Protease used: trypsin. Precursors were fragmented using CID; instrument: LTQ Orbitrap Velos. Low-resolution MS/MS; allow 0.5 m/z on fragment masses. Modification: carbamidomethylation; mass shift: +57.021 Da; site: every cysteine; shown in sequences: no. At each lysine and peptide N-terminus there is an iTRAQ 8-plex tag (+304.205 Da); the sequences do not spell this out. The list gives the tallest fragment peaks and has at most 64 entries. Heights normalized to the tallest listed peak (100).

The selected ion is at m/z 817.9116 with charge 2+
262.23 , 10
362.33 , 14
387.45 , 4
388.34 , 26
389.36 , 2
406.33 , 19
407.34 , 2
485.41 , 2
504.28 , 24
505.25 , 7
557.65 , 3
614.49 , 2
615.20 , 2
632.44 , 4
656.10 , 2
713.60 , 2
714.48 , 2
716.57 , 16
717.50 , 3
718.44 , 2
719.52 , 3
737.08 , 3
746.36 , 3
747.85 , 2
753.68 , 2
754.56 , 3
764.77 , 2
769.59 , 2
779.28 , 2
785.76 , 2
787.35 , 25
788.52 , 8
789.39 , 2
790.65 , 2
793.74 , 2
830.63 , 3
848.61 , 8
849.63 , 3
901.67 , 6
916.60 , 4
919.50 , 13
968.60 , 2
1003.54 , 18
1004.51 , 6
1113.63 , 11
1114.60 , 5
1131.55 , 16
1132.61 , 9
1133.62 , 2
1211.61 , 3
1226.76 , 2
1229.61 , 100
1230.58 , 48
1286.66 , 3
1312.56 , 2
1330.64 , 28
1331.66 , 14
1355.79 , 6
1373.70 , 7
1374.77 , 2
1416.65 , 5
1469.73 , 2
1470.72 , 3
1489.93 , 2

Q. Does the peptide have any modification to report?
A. Modifications to report: none.

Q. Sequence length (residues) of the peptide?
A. 12 residues in total.

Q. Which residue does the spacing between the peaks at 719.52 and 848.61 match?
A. With a residue mass of 129.04, glutamate (E) matches the gap of 129.09.

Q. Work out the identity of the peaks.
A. y2 262.23, b1 406.33, b1 isotope 407.34, b2-H2O 485.41, y4 504.28, y4 isotope 505.25, b3-H2O 614.49, b3 632.44, y6 716.57, y6 isotope 717.50, b4 719.52, y7 787.35, y7 isotope 788.52, b5 848.61, b5 isotope 849.63, y8 916.60, b6 919.50, y9 1003.54, y9 isotope 1004.51, b8-H2O 1113.63, b8 1131.55, y10 1132.61, y10 isotope 1133.62, y11-H2O 1211.61, b9-H2O 1226.76, y11 1229.61, y11 isotope 1230.58, b10-H2O 1355.79, b10 1373.70, b10 isotope 1374.77

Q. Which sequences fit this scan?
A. {"TPESEAPDIESR": "very strong, 99%"}

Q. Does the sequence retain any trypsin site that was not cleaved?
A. No missed sites.